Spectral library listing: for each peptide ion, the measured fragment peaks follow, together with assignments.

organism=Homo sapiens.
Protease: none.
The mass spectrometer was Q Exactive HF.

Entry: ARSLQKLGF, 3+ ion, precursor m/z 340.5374
575.319 <81> y5-NH3 | 556.317 <25> b5 | 474.790 <27> y8++ | 474.290 <24> | 464.286 <69> y4
445.293 <28> | 430.745 <25> | 429.259 <25> | 428.262 <59> b4 | 427.764 <19> b8++
424.759 <27> | 417.751 <140> | 410.240 <36> | 400.267 <38> a4 | 390.248 <28> b7-H2O++
388.202 <34> | 381.734 <23> | 376.195 <41> | 372.234 <19> | 370.246 <20> internal LQK
368.216 <131> | 359.028 <999> | 356.109 <31> | 353.218 <35> y6++ | 342.997 <77>
335.206 <28> | 329.230 <19> | 324.984 <31> | 315.177 <137> b3 | 287.183 <60> a3
273.623 <27> | 258.170 <20> | 251.577 <53> | 240.134 <53> | 239.150 <47>
228.146 <64> b2 | 223.107 <23> y2 | 211.119 <57> b2-NH3 | 202.107 <53> | 200.637 <241>
191.631 <20> | 173.129 <33> | 166.086 <65> y1 | 157.600 <59> | 157.133 <81>
140.143 <184> | 136.076 <51> | 129.102 <166> | 123.117 <47> | 120.081 <256> imm F
102.091 <18> | 102.055 <20> | 101.071 <57> imm Q | 91.058 <128> | 88.022 <39>
87.056 <26> | 86.097 <582> imm L/I | 84.081 <110> imm K-NH3 | 84.045 <125> imm Q-NH3 | 83.086 <18>
81.070 <19> | 73.047 <57> | 72.081 <77> | 71.061 <21>
Conf.: 99%

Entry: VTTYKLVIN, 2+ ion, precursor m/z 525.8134
952.537 <32> | 951.550 <34> y8 | 851.492 <55> | 850.511 <126> | 833.472 <49> y7-NH3
819.501 <74> | 806.474 <44> | 805.481 <148> b7 | 769.460 <40> | 749.454 <92> y6
719.446 <52> | 718.455 <129> | 706.414 <221> b6 | 688.398 <48> b6-H2O | 617.398 <53>
607.342 <58> | 605.366 <205> | 586.390 <97> y5 | 569.363 <35> y5-NH3 | 506.296 <127> internal TYKL
504.318 <48> internal YKLV | 488.285 <70> | 458.268 <152> | 454.339 <110> internal KLVI | 449.755 <53>
393.211 <61> internal TYK | 341.716 <35> | 341.254 <48> internal KLV | 292.166 <69> internal YK | 284.160 <91> b3-H2O
246.144 <191> y2 | 237.124 <48> | 229.117 <81> y2-NH3 | 215.139 <34> | 213.160 <58> internal LV
203.103 <38> internal TT | 201.123 <443> b2 | 198.149 <44> | 187.143 <112> | 187.108 <40>
185.165 <39> internal LV-CO | 185.092 <47> internal TT-H2O | 183.113 <141> b2-H2O | 173.128 <744> a2 | 168.138 <89>
159.113 <52> | 155.117 <70> | 147.113 <34> | 136.075 <128> imm Y | 133.061 <999> y1
129.102 <252> | 128.107 <276> | 120.081 <100> | 116.034 <36> y1-NH3 | 111.092 <32>
102.055 <30> | 88.040 <52> | 88.022 <36> | 87.056 <130> imm N | 86.097 <843> imm L/I
84.081 <189> imm K-NH3 | 84.045 <86> | 74.061 <133> imm T | 73.085 <44>
Conf.: 99%

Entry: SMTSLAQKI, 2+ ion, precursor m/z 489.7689
821.442 <68> | 760.456 <171> y7 | 659.402 <91> y6 | 651.358 <65> | 530.327 <61>
459.296 <67> y4 | 422.151 <126> | 418.994 <867> | 417.246 <49> | 401.981 <81>
400.984 <136> | 397.231 <52> | 358.126 <112> | 349.120 <69> | 276.155 <62>
260.197 <134> y2 | 244.212 <50> | 240.134 <86> | 219.079 <201> b2 | 202.107 <113>
191.100 <49> | 191.085 <480> a2 | 187.144 <148> | 187.128 <55> | 185.164 <82>
175.119 <84> | 173.128 <153> | 171.149 <49> | 171.112 <48> | 167.055 <169>
166.086 <72> | 159.076 <58> | 153.138 <52> | 149.044 <50> | 147.112 <48>
143.081 <492> | 141.066 <55> | 136.076 <180> | 133.079 <59> | 132.102 <72> y1
131.081 <84> | 129.102 <416> | 120.081 <251> | 115.086 <78> | 110.072 <145>
104.053 <73> imm M | 102.055 <81> | 101.071 <71> imm Q | 91.058 <320> | 88.022 <66>
87.056 <79> | 86.097 <999> imm L/I | 86.060 <52> | 85.076 <48> | 84.081 <221> imm K-NH3
84.045 <144> imm Q-NH3 | 75.056 <54> | 74.061 <197> imm T | 73.047 <76> | 72.169 <64>
72.165 <49> | 72.081 <485> | 71.061 <114> | 70.066 <393>
Conf.: 95%

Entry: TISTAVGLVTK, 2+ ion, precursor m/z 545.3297
875.516 <333> y9 | 862.494 <51> | 788.481 <59> y8 | 767.388 <31> | 689.381 <56>
688.369 <107> | 687.433 <45> y7 | 616.397 <59> y6 | 529.298 <46> | 527.154 <50>
517.328 <78> y5 | 493.270 <38> | 438.228 <28> | 431.753 <105> | 393.995 <28>
387.614 <32> | 346.147 <97> | 341.216 <35> internal AVGL | 302.170 <29> b3 | 265.154 <31>
254.150 <39> | 248.159 <50> y2 | 244.212 <65> | 244.163 <28> | 242.150 <40>
226.155 <40> | 215.138 <214> b2 | 212.103 <30> | 202.107 <520> | 201.121 <66> internal IS
199.260 <27> | 195.077 <27> | 189.086 <27> internal ST | 187.143 <999> a2 | 187.126 <49>
187.107 <44> | 175.119 <28> | 173.128 <74> internal IS-CO | 173.092 <30> internal TA | 171.112 <33> internal AV
169.569 <27> | 169.132 <33> | 166.085 <71> | 161.038 <33> | 159.112 <64>
159.076 <32> | 147.112 <79> y1 | 145.097 <37> internal TA-CO | 145.049 <36> | 143.117 <57> internal AV-CO
136.075 <140> | 129.102 <169> y1-H2O | 123.116 <80> | 120.080 <168> | 116.070 <31>
110.071 <38> | 104.070 <27> | 102.055 <54> | 101.071 <86> | 87.055 <31>
86.097 <561> imm L/I | 86.060 <31> | 84.081 <37> imm K-NH3 | 84.044 <50>
Conf.: 99%